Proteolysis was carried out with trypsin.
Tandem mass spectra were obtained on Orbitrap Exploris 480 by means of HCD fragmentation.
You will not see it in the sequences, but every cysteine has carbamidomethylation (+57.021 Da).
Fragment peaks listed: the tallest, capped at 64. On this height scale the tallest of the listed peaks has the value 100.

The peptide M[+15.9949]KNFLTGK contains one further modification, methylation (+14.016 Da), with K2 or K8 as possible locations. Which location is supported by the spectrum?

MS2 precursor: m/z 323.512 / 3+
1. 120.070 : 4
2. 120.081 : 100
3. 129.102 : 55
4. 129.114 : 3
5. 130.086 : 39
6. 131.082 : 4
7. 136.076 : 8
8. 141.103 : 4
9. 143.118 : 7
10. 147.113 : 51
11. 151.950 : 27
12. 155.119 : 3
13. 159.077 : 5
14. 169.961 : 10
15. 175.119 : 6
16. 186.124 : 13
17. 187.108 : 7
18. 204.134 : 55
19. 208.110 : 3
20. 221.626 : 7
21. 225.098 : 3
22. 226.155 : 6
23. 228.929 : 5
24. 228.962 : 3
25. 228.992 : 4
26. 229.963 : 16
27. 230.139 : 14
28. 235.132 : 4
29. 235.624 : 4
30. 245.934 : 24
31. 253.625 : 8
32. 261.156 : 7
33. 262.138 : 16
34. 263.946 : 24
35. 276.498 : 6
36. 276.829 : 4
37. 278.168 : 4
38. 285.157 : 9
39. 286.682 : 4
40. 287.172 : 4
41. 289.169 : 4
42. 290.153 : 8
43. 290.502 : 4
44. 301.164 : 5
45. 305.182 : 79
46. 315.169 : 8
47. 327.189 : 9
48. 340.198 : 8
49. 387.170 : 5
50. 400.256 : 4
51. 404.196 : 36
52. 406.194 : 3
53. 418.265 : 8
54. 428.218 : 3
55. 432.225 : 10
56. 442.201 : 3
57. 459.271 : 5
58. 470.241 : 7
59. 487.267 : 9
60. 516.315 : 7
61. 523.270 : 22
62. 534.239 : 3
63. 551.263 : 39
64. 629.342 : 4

K2 accounts for y1+ at 147.113, y2+ at 204.134 and y3+ at 305.182, which K8 cannot do. Site assignment: K2 (M[+15.9949]K[+14.0157]NFLTGK).

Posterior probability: 0.90
Marked peaks: {"F immonium": 120.081, "y1-H2O+": 129.102, "y1-NH3+": 130.086, "int(TG-CO)": 131.082, "y1+": 147.113, "int(TG)": 159.077, "y2-H2O+": 186.124, "y2-NH3+": 187.108, "y2+": 204.134, "b2-CH4SO+": 226.155, "y3-H2O+": 287.172, "b2+": 290.153, "y3+": 305.182, "b3-CH4SO+": 340.198, "b3-NH3+": 387.170, "y4-H2O+": 400.256, "b3+": 404.196, "y4+": 418.265, "b4-CH4SO+": 487.267, "a4+": 523.270, "b4-NH3+": 534.239, "b4+": 551.263}